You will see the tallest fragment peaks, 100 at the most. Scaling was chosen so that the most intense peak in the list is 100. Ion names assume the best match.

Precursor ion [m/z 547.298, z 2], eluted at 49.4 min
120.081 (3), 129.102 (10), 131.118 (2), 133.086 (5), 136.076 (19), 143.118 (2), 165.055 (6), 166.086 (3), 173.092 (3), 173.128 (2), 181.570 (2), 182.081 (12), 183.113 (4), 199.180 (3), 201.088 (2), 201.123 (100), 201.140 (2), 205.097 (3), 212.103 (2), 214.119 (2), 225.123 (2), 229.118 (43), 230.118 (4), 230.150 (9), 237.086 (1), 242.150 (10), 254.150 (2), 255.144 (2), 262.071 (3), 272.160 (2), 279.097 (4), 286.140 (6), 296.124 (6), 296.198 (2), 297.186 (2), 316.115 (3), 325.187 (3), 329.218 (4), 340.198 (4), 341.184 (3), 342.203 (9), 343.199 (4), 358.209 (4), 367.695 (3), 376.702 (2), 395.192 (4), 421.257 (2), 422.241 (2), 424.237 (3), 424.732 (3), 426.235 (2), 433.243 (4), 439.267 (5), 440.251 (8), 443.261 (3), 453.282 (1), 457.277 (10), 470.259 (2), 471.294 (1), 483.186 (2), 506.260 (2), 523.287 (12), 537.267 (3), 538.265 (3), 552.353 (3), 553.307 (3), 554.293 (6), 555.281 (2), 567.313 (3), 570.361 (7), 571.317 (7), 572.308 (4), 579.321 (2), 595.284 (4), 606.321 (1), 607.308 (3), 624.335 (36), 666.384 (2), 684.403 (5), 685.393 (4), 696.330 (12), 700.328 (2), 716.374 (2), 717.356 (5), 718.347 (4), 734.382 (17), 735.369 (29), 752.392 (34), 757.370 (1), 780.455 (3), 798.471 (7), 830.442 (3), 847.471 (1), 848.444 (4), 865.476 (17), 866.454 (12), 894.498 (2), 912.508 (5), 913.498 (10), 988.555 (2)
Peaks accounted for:
- Y immonium, 136.08
- y1, 182.08
- a2, 201.12
- internal VN, 214.12
- b2, 229.12
- internal TK, 230.15
- internal IQ, 242.15
- y2-NH3, 279.10
- y2, 296.12
- internal IQT-H2O, 325.19
- internal TKV, 329.22
- internal QTK-H2O, 340.20
- b3, 342.20
- internal IQT, 343.20
- internal QTK, 358.21
- y6-H2O^2, 367.70
- y6^2, 376.70
- y3, 395.19
- y7-H2O^2, 424.24
- y7-NH3^2, 424.73
- y7^2, 433.24
- internal TKVN, 443.26
- internal QTKV, 457.28
- b4, 470.26
- internal IQTK, 471.29
- y4-NH3, 506.26
- y4, 523.29
- y5-H2O, 606.32
- y5-NH3, 607.31
- y5, 624.34
- y6-H2O, 734.38
- y6-NH3, 735.37
- y6, 752.39
- b7-H2O, 780.46
- b7, 798.47
- y7-H2O, 847.47
- y7-NH3, 848.44
- y7, 865.48
- b8-H2O, 894.50
- b8, 912.51
ID: DLIQTKVNY, probability 0.99
Modifications: none
Elemental formula: C49H80N12O16
Theoretical neutral mass: 1092.5815 Da
Intensity explained: 67%
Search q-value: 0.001
Order taken from the database: D1-L2

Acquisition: organism=Homo sapiens. Digestion enzyme: chymotrypsin. For these measurements the instrument was Orbitrap Eclipse and fragmentation was done by HCD.